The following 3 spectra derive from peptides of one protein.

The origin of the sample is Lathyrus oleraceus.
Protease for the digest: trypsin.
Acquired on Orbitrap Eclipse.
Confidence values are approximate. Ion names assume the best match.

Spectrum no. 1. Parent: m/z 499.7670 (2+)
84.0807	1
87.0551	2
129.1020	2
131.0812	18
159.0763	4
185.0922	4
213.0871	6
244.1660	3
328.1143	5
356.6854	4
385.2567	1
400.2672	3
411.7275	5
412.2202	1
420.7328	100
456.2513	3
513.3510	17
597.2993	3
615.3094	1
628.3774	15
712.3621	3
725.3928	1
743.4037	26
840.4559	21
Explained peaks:
y2	244.1660
y3	400.2672
y4	513.3510
y5	628.3774
y6	743.4037
y7	840.4559
y7^2+	420.7328
y8^2+	456.2513
b2	159.0763
y1-18	129.1020
y6-18	725.3928
y7-18^2+	411.7275
y7-17^2+	412.2202
a2	131.0812
internal PD-28	185.0922
internal PD	213.0871
internal PDD	328.1143
internal PDDIR	597.2993
K-17 immonium	84.0807
Peptide matches:
#1 SAPDDIRPK (prob. 0.99)

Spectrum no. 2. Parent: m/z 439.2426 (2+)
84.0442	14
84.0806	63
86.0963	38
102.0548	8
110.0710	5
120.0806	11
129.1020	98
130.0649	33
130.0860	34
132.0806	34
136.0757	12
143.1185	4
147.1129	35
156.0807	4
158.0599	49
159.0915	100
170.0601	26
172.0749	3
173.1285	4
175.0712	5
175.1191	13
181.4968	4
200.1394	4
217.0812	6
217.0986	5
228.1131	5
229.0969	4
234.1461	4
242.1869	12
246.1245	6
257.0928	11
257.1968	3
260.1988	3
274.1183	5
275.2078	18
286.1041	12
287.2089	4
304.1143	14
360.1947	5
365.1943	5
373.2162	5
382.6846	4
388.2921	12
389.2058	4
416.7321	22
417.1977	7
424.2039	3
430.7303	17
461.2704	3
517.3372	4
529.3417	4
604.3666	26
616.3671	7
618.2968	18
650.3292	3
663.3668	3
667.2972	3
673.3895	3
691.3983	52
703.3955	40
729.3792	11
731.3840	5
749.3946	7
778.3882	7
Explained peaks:
y1	147.1129
y2	275.2078
y3	388.2921
y4	517.3372
y5	604.3666
y6	691.3983
b2	274.1183
y1-18	129.1020
y1-17	130.0860
y2-18	257.1968
y6-18	673.3895
a2	246.1245
prec-17^2+	430.7303
internal SSE-18	286.1041
internal SSE	304.1143
internal SSEI	417.1977
E-18 immonium	84.0442
K-17 immonium	84.0806
L/I immonium	86.0963
E immonium	102.0548
W immonium	159.0915
Peptide matches:
#1 WSSEIKK (prob. 0.99)

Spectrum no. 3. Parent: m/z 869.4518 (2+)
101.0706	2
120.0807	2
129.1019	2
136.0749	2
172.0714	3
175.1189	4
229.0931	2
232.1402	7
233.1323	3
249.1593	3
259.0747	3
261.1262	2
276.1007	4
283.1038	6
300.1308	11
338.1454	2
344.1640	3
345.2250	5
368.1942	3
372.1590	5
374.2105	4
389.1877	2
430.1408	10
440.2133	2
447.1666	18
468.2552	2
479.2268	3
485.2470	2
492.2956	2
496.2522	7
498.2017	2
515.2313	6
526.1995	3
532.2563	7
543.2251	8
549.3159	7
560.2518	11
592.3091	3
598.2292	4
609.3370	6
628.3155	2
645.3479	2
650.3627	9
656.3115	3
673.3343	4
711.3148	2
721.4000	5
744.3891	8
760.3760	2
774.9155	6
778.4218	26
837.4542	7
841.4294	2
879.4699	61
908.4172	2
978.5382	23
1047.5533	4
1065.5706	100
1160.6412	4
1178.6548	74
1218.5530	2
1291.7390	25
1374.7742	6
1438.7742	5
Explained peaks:
y1	175.1189
y2	232.1402
y3	345.2250
y4	492.2956
y5	549.3159
y6	650.3627
y7	721.4000
y8	778.4218
y9	879.4699
y10	978.5382
y11	1065.5706
y12	1178.6548
y13	1291.7390
y14	1438.7742
b2	172.0714
b3	300.1308
b4	447.1666
b5	560.2518
b6	673.3343
y11-18	1047.5533
y12-18	1160.6412
y14-64	1374.7742
y15-18^2+	774.9155
b3-17	283.1038
b4-17	430.1408
b5-64	496.2522
b5-17	543.2251
b6-64	609.3370
b6-17	656.3115
b8-18	841.4294
a5	532.2563
prec-64^2+	837.4542
internal M[Oxidation]I-28	233.1323
internal M[Oxidation]I	261.1262
internal QM[Oxidation]	276.1007
internal M[Oxidation]II	374.2105
internal QM[Oxidation]I	389.1877
Q immonium	101.0706
F immonium	120.0807
Peptide matches:
#1 GNQM[Oxidation]IISVTGATGFIGR (prob. 0.99)

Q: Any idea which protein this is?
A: Epimerase protein SDR39U1 chloroplastic (KIW84_074170, A0A9D4ZWI0, Pisum sativum).

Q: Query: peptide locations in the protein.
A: GNQMIISVTGATGFIGR (45-61), WSSEIKK (126-132), SAPDDIRPK (151-159).

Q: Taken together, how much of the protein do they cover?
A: 9% (33 of 349 residues).